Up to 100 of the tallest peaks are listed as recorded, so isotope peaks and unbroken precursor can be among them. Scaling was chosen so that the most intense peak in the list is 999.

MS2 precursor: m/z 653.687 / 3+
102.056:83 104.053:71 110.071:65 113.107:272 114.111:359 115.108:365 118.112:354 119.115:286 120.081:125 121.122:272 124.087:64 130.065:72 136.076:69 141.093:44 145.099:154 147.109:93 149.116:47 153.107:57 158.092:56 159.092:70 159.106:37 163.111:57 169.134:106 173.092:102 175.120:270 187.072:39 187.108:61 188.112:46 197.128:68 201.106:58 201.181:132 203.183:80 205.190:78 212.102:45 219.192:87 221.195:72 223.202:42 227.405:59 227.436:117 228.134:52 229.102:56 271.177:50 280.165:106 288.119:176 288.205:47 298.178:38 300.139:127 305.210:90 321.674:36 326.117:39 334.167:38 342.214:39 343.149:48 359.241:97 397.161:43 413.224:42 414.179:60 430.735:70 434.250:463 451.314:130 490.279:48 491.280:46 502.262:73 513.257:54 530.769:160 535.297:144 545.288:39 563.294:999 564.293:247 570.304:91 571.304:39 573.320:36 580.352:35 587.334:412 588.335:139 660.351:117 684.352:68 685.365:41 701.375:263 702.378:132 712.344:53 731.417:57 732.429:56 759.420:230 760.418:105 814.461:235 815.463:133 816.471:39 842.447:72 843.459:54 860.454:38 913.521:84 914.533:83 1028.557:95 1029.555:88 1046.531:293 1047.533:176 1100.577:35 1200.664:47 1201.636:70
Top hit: (+304.21)-EEPVTADVINPMALR - 99%
Modifications: an iTRAQ 8-plex tag on the N-terminus
Formula: C78[13C]7H143N22[15N]O27S
Monoisotopic mass: 1958.0450 Da
Matched intensity: 75%
Precursor neutral mass: 1958.039 Da
Order not fixed by the main ion series: T5-A6
Labelled peaks: 102.056 (immonium E) | 104.053 (immonium M) | 113.107 (tag reporter) | 114.111 (tag reporter) | 115.108 (tag reporter) | 118.112 (tag reporter) | 119.115 (tag reporter) | 121.122 (tag reporter) | 145.099 (internal-TA-28) | 158.092 (y1-17) | 169.134 (internal-PV-28) | 173.092 (internal-TA) | 175.120 (y1) | 187.072 (internal-AD) | 197.128 (internal-PV) | 201.106 (internal-PM-28) | 212.102 (internal-NP) | 228.134 (internal-IN) | 229.102 (internal-PM) | 271.177 (y2-17) | 280.165 (internal-PVT-18) | 288.119 (internal-TAD) | 288.205 (y2) | 298.178 (internal-PVT) | 300.139 (internal-PMA) | 305.210 (whole tag) | 342.214 (y3-17) | 359.241 (y3) | 413.224 (internal-PMAL) | 414.179 (internal-NPMA) | 434.250 (b1) | 490.279 (y4) | 535.297 (a2) | 545.288 (b2-18) | 563.294 (b2) | 564.293 (b2+i) | 570.304 (y5-17) | 571.304 (y5-17+i) | 587.334 (y5) | 588.335 (y5+i) | 660.351 (b3) | 684.352 (y6-17) | 701.375 (y6) | 702.378 (y6+i) | 759.420 (b4) | 760.418 (b4+i) | 814.461 (y7) | 815.463 (y7+i) | 816.471 (y7+2i) | 842.447 (b5-18) | 913.521 (y8) | 1028.557 (y9) | 1029.555 (y9+i) | 1046.531 (b7) | 1047.533 (b7+i)

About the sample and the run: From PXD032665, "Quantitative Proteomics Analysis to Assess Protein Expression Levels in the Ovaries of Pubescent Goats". Organism: Capra hircus. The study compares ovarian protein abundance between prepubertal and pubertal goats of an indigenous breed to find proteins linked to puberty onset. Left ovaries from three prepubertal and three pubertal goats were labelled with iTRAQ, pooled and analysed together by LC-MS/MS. The sample: strain: Anhui white goat; material: ovary; itraq mix: prepubertal and pubertal ovaries. Proteolysis: trypsin. Spectra were acquired on Q Exactive HF.